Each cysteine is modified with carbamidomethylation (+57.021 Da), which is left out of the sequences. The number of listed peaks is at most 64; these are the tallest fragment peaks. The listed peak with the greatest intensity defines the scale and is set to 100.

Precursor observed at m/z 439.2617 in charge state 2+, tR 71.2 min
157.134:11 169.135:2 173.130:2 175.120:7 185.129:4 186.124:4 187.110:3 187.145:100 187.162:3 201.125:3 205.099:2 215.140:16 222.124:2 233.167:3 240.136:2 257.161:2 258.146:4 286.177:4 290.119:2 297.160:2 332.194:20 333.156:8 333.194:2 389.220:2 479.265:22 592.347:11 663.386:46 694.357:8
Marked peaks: 187.145 -> a2; 663.386 -> y6; 479.265 -> y4; 332.194 -> y3; 215.140 -> b2; 157.134 -> int IA-CO; 592.347 -> y5; 333.156 -> int FGQ; 185.129 -> int IA; 258.146 -> y2-NH3; 286.177 -> b3; 240.136 -> y4++; 257.161 -> y2-H2O; 389.220 -> int ALFG; 205.099 -> int FG
Top hit: TIALFGQK (very high)
Mods: none
Calculated monoisotopic mass: 876.5069 Da
Precursor mass error: +2.2 ppm
Bonds covered: 4 of 7
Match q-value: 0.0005
From protein: dihydrolipoyllysine-residue succinyltransferase (THAPSDRAFT_36971, B8CAK5)
Order not fixed by the main ion series: T1-I2, G6-K8

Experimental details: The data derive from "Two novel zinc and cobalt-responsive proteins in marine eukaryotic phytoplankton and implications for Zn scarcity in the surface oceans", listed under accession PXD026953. The sample: organism: Thalassiosira pseudonana; strain: CCMP1335; material: whole cells; treatment: cobalt added (no zinc); time: log phase; medium: EDTA-buffered trace metal seawater medium. Proteins were digested with trypsin. Source instrument: Q Exactive.